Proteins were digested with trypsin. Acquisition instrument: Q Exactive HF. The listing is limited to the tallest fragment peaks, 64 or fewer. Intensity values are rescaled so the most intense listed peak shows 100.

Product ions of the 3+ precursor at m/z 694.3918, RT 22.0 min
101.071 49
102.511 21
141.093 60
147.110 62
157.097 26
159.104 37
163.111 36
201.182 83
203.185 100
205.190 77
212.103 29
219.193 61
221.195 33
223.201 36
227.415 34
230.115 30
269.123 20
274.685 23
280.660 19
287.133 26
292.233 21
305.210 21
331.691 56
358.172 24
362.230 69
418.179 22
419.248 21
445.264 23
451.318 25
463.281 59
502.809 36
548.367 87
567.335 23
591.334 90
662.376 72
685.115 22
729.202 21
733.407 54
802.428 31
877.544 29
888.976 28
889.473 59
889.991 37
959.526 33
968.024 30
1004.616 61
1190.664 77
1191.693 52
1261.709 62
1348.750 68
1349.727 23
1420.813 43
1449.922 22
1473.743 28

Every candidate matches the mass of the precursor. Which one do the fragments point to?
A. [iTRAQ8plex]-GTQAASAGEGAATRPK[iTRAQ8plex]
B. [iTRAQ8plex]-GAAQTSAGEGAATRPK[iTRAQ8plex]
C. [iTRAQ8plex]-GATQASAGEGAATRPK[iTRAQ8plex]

A, that is, [iTRAQ8plex]-GTQAASAGEGAATRPK[iTRAQ8plex].

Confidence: 0.99
Peak labels:
591.334  b3
548.367  y2
1190.664  y9
662.376  b4
362.230  b1
1348.750  y11
1261.709  y10
1004.616  y7
463.281  b2
733.407  b5
101.071  immonium Q
502.809  y7++
802.428  b6-H2O
287.133  int ASAG
451.318  y1
358.172  int QAAS
445.264  b2-H2O
567.335  y8++
274.685  y2++
305.210  whole tag